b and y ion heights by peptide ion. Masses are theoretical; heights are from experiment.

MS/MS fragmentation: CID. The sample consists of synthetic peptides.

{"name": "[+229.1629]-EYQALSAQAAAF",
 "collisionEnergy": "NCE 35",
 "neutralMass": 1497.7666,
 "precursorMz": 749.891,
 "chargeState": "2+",
 "mz": [507.256,578.293,650.335,665.325,721.372,834.456,849.446,921.488,992.525,1120.584,1191.621],
 "height": [13.33,6.67,13.33,26.67,46.66,100.00,6.67,13.33,33.32,26.67,13.33],
 "assignment": ["y5","y6","b3","y7","b4","b5","y9","b6","b7","b8","b9"]}

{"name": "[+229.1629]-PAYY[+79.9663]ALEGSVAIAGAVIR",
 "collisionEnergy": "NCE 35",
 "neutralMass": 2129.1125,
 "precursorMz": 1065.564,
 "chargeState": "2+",
 "mz": [327.223,387.271,398.260,458.309,478.798,515.330,561.323,586.367,628.372,699.451,770.488,785.405,804.353,869.557,875.390,902.456,956.589,988.474,1013.610,1117.517,1142.653,1174.538,1255.737,1261.570,1326.774,1360.639,1431.676,1544.760,1569.804,1615.797,1672.818,1732.867,1743.856,1803.904,1842.924,1956.008],
 "height": [3.00,5.00,17.00,1.00,4.00,14.00,13.00,32.01,3.00,17.00,31.01,3.00,18.01,21.00,26.00,34.01,24.00,45.00,100.00,41.99,25.00,20.00,22.00,6.00,35.01,12.00,18.99,21.00,12.00,15.00,6.00,13.00,6.00,8.00,7.00,14.00],
 "assignment": ["b1","y3","b2","y4","y10(2+)","y5","b3","y6","y13(2+)","y7","y8","y15(2+)","b4","y9","b5","y17(2+)","y10","b6","y11","b7","y12","b8","y13","b9","y14","b10","b11","b12","y15","b13","b14","y16","b15","y17","b16","b17"]}

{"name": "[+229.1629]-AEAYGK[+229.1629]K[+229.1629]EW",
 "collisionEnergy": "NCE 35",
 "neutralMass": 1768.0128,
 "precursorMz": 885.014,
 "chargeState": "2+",
 "mz": [301.207,430.250,501.287,524.831,539.818,553.342,634.874,664.350,670.392,691.398,718.447,721.372,734.914,782.969,1048.656,1078.630,1105.677,1268.740,1339.777,1468.820],
 "height": [5.00,15.00,11.00,1.00,2.00,6.00,5.00,12.00,27.00,8.00,18.01,4.00,8.00,100.00,5.00,7.00,18.01,13.00,13.00,8.00],
 "assignment": ["b1","b2","b3","y4(2+)","b6(2+)","y5(2+)","y6(2+)","b4","y7(2+)","y3","b7(2+)","b5","y8(2+)","b8(2+)","y4","b6","y5","y6","y7","y8"]}

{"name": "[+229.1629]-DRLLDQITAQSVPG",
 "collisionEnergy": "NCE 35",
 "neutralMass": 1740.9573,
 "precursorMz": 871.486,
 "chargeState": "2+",
 "mz": [628.364,692.393,727.466,735.909,772.420,785.444,842.493,1083.636,1184.684,1255.721,1383.779,1569.880],
 "height": [5.13,20.51,100.00,51.27,7.69,76.90,23.07,5.13,2.56,5.13,2.56,10.25],
 "assignment": ["b9(2+)","b10(2+)","b4","b11(2+)","y8","b12(2+)","b5","b7","b8","b9","b10","b12"]}

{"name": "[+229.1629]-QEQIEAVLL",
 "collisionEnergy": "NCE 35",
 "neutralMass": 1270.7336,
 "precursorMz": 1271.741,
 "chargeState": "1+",
 "mz": [487.271,615.330,728.414,857.457,928.494,1027.562,1140.646],
 "height": [4.00,9.00,11.00,25.00,49.00,100.00,66.02],
 "assignment": ["b2","b3","b4","b5","b6","b7","b8"]}

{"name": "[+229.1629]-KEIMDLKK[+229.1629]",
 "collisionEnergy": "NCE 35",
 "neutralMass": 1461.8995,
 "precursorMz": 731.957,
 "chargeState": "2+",
 "mz": [358.265,366.744,376.276,432.265,487.308,488.807,504.371,544.323,553.328,600.392,617.455,846.459,863.522,959.543,976.606,1087.638,1105.649],
 "height": [1.00,2.00,100.00,3.00,18.01,10.00,2.00,3.00,2.00,22.00,68.02,45.00,18.99,3.00,14.00,60.01,9.00],
 "assignment": ["b1","y4(2+)","y1","y5(2+)","b2","y6(2+)","y2","b7(2+)","y7(2+)","b3","y3","b5","y5","b6","y6","b7","y7"]}

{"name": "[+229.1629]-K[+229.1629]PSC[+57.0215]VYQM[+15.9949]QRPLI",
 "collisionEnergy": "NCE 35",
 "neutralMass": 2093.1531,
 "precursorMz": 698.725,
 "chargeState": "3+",
 "mz": [294.218,466.275,515.810,587.428,597.341,661.371,901.492],
 "height": [14.28,14.28,28.56,28.56,42.85,100.00,14.28],
 "assignment": ["b1(2+)","b4(2+)","b5(2+)","b1","b6(2+)","b7(2+)","y7"]}

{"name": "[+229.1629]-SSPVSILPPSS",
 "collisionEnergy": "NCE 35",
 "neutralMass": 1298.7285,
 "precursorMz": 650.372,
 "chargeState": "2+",
 "mz": [290.135,387.187,500.271,501.287,600.355,613.356,700.388,800.472,896.509,913.556],
 "height": [4.00,81.01,16.00,4.00,2.00,2.00,2.00,21.00,2.00,100.00],
 "assignment": ["y3","y4","y5","b3","b4","y6","y7","b6","y9","b7"]}

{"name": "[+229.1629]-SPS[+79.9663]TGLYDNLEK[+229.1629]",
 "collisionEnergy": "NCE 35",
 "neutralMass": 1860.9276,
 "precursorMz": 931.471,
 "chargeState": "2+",
 "mz": [317.202,376.276,414.255,505.318,505.771,581.253,618.402,641.348,682.301,724.847,732.445,739.323,773.374,847.472,852.407,1010.536,1015.470,1123.620,1130.497,1180.641,1244.540,1281.689,1357.624,1448.687,1486.666,1545.740],
 "height": [26.00,33.01,6.00,12.00,1.00,2.00,8.00,5.00,2.00,16.00,100.00,3.00,14.00,20.00,18.01,25.00,9.00,9.00,37.01,25.00,4.00,47.00,3.00,30.00,16.00,21.00],
 "assignment": ["b1","y1","b2","y2","y6(2+)","b3","y3","y9(2+)","b4","y10(2+)","y4","b5","y11(2+)","y5","b6","y6","b7","y7","b8","y8","b9","y9","b10","y10","b11","y11"]}

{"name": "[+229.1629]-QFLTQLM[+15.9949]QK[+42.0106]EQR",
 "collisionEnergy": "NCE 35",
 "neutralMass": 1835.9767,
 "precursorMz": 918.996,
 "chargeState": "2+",
 "mz": [303.178,358.229,432.220,495.755,505.297,559.785,602.326,610.309,618.381,703.389,719.429,730.384,740.385,767.910,831.940,847.488,877.420,960.572,990.504,1107.607,1118.562,1219.610,1235.666,1332.694,1405.771,1479.762,1534.814,1662.872],
 "height": [37.01,71.00,14.00,1.00,71.00,5.00,52.98,3.00,100.00,8.00,58.01,36.01,5.00,3.00,18.01,74.02,74.02,83.01,26.00,23.00,27.00,68.99,11.00,27.00,14.00,45.00,30.00,17.00],
 "assignment": ["y2","b1","y3","y7(2+)","b2","y8(2+)","y4","y9(2+)","b3","b9(2+)","b4","y5","y11(2+)","b10(2+)","b11(2+)","b5","y6","b6","y7","b7","y8","y9","b8","y10","b9","y11","b10","b11"]}

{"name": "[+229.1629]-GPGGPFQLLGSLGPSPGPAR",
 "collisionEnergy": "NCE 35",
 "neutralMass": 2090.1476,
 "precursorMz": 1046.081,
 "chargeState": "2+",
 "mz": [343.209,384.244,400.230,441.266,469.756,497.283,498.287,584.315,595.340,611.351,675.380,681.368,738.389,742.409,748.915,797.441,825.952,851.473,854.462,870.467,902.989,938.505,983.551,995.527,1096.635,1108.611,1153.657,1221.695,1240.689,1349.754,1353.773,1410.794,1496.822,1507.847,1593.875,1594.879,1650.896,1691.932,1707.918,1748.953,1804.970,1917.043],
 "height": [6.00,1.00,3.00,15.00,8.00,40.99,37.01,13.00,1.00,1.00,3.00,36.01,98.00,22.00,3.00,2.00,2.00,34.01,2.00,60.99,58.01,28.00,62.01,100.00,62.01,70.02,22.00,56.98,35.01,29.00,49.00,41.99,7.00,2.00,38.99,62.99,22.00,1.00,10.00,9.00,47.00,18.01],
 "assignment": ["y3","b2","y4","b3","y10(2+)","y5","b4","y6","b5","y13(2+)","y14(2+)","y7","y8","b6","y15(2+)","y16(2+)","y17(2+)","y9","y18(2+)","b7","y19(2+)","y10","b8","y11","b9","y12","b10","y13","b11","y14","b12","b13","y15","b14","y16","b15","y17","b16","y18","b17","y19","b19"]}